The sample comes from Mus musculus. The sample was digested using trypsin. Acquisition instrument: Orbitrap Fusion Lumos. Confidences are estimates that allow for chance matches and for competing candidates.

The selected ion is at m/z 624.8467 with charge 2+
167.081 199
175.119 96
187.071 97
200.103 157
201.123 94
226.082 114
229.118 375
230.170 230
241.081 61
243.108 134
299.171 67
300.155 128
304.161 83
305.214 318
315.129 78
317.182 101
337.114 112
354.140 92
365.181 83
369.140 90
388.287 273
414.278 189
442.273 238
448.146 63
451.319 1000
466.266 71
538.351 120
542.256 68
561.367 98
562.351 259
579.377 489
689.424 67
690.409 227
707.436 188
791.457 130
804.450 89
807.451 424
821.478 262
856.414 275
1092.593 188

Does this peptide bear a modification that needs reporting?
Affirmative: a TMTpro tag on K8.

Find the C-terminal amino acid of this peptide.
K, that is, lysine.

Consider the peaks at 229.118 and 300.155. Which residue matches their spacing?
The peaks are 71.037 apart, matching alanine (A) with residue mass 71.037.

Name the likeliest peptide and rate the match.
* LDAQNQQK[TMTpro], probability 0.99

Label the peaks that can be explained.
int. DA (187.07) | int. AQ (200.10) | a2 (201.12) | b2 (229.12) | int. QN (243.11) | b3 (300.16) | cleaved tag (305.21) | int. DAQ (315.13) | y1 (451.32) | b5 (542.26) | y2-H2O (561.37) | y2-NH3 (562.35) | y2 (579.38) | y3-H2O (689.42) | y3-NH3 (690.41) | y3 (707.44) | y4-NH3 (804.45) | y4 (821.48)

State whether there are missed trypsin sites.
Zero.

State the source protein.
Nucleolar pre-ribosomal-associated protein 1 (Urb1, Q571H0), residues 970 to 977.

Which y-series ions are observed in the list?
y1, y2, y3 and y4.